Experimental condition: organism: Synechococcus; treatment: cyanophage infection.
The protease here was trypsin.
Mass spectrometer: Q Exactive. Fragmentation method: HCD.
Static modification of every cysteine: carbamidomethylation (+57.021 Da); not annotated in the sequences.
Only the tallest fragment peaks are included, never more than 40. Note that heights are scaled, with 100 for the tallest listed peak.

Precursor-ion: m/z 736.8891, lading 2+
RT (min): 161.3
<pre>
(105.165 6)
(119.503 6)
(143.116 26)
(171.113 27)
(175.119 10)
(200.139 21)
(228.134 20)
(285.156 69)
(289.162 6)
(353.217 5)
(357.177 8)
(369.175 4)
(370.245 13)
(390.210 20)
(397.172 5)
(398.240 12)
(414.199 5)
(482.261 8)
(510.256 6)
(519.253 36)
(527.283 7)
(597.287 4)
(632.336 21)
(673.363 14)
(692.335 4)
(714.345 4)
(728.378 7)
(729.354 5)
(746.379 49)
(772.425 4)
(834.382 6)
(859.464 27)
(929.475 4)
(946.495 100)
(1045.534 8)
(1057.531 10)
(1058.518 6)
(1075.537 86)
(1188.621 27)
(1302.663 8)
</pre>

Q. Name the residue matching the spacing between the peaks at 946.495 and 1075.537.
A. The difference is 129.042, which corresponds to glutamate (E), residue mass 129.043.

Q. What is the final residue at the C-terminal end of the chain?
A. Arginine, R.

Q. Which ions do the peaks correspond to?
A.
- 175.12: y1 +R
- 289.16: y2 +N
- 390.21: y3 +T
- 519.25: y4 +E
- 632.34: y5 +I
- 746.38: y6 +N
- 859.46: y7 +L
- 946.50: y8 +S
- 1075.54: y9 +E
- 1188.62: y10 +L
- 1302.66: y11 +N
- 171.11: b2 +GL
- 285.16: b3 +N
- 398.24: b4 +L
- 527.28: b5 +E
- 729.35: y6-NH3
- 929.48: y8-NH3
- 1057.53: y9-H2O
- 1058.52: y9-NH3
- 510.26: b5-NH3
- 597.29: b6-NH3
- 143.12: a2
- 370.25: a4
- 728.38: parent-NH3 2+
- 200.14: int(LN-CO)
- 228.13: int(LN)
- 357.18: int(NLE)

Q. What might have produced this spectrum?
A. GLNLESLNIETNR
Reliability: 0.99